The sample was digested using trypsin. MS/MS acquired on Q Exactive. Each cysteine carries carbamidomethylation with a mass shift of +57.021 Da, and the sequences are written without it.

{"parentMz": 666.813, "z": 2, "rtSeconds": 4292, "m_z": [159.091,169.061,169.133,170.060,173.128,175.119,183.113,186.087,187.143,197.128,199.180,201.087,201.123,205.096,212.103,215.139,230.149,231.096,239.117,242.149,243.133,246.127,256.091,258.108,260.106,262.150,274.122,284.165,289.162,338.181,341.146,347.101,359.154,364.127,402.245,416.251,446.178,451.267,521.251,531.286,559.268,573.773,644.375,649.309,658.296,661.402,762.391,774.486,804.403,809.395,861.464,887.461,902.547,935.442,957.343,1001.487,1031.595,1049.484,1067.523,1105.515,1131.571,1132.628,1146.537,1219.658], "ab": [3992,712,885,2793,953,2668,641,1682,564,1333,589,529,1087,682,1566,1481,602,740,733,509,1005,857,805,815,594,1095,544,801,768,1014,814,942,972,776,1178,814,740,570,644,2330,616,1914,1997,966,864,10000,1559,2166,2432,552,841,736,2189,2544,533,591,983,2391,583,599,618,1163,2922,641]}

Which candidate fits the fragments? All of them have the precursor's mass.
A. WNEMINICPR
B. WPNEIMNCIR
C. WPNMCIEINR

C.

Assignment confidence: 99%
Annotation: 175.119: y1 | 289.162: y2 | 402.245: y3 | 531.286: y4 | 644.375: y5 | 804.403: y6 | 935.442: y7 | 1049.484: y8 | 1146.537: y9 | 573.773: y9(2+) | 658.296: prec-NH3(2+) | 159.091: imm W